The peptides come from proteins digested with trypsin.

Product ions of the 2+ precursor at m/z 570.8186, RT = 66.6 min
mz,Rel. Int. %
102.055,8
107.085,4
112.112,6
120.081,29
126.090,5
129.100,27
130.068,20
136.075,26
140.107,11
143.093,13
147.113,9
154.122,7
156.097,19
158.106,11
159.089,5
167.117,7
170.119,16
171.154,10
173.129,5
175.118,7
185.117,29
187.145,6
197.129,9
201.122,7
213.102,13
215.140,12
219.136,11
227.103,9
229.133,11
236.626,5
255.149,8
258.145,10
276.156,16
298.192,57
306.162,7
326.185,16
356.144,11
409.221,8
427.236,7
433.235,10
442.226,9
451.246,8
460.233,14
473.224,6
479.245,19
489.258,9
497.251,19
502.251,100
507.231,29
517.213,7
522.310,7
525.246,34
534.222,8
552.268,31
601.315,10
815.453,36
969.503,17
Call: (+26.02)-LWTLVPEEK
Confidence in the match: 0.80
Lower-ranked matches: -
Neutral mass: 1139.623 Da
Peak identities:
| m/z | ion |
|---|---|
| 102.055 | Imm-E |
| 112.112 | a1 |
| 140.107 | b1 |
| 147.113 | y1 |
| 159.089 | Imm-W |
| 258.145 | y2-H2O |
| 276.156 | y2 |
| 298.192 | a2 |
| 326.185 | b2 |
| 356.144 | internal-PEE |
| 409.221 | b3-H2O |
| 427.236 | b3 |
| 502.251 | y4 |
| 522.310 | b4-H2O |
| 601.315 | y5 |
| 815.453 | y7 |